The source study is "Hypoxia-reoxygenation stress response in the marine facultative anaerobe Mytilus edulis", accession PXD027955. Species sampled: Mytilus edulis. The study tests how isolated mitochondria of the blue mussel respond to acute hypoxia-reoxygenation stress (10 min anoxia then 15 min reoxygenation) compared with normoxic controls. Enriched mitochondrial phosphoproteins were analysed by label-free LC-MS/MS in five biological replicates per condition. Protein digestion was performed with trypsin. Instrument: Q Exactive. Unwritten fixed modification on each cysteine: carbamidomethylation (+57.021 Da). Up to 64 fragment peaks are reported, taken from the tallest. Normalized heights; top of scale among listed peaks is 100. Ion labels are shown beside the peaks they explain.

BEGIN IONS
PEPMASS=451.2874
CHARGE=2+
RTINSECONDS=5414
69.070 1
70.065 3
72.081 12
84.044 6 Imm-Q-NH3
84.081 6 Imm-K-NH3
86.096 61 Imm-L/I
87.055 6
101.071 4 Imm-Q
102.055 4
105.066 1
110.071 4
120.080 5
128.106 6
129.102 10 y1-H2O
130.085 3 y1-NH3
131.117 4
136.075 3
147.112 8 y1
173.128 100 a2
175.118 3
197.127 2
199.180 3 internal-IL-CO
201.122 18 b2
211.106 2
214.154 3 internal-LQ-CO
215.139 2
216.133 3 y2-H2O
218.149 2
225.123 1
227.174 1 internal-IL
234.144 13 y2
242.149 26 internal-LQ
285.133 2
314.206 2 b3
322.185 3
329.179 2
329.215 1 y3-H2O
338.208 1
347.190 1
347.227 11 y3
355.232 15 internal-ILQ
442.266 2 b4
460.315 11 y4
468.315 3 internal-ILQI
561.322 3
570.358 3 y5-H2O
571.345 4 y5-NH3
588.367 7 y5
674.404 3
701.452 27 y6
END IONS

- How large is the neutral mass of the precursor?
  The calculation (m/z − 1.00728) × 2 returns 900.560 Da.

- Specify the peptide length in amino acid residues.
  Number of residues: 8.

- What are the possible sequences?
  SILQILSK [near certain, 98%]

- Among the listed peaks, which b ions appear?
  b2, b3 and b4.